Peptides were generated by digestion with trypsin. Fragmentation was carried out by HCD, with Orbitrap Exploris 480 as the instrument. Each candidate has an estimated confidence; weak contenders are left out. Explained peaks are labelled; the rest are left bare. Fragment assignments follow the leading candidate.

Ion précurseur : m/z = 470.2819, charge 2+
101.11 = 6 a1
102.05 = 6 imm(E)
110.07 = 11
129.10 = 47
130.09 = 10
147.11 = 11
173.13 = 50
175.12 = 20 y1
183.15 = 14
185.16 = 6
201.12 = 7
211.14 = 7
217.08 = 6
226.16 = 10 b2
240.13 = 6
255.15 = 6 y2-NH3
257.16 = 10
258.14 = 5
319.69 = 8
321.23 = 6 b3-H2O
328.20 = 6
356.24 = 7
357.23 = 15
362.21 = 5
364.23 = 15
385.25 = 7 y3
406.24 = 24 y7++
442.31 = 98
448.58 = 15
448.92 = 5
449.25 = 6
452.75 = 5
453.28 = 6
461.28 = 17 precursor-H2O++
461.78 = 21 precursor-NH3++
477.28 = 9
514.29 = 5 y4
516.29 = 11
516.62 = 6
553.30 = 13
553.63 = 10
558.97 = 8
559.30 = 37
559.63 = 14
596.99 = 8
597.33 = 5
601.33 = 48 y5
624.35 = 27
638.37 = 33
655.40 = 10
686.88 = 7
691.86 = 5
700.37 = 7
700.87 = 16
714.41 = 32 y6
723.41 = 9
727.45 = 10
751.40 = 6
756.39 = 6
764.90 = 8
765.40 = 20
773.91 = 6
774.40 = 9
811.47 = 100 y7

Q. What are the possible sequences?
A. KPISELPR, probability 90%

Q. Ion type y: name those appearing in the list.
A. y1, y3, y4, y5, y6 and y7.

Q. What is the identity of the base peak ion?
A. mz=811.47; ion=y7; description=the last 7 residues (PISELPR), charge 1+

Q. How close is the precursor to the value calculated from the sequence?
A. Referenced to the computed m/z of 470.2847, the error is -6.0 ppm.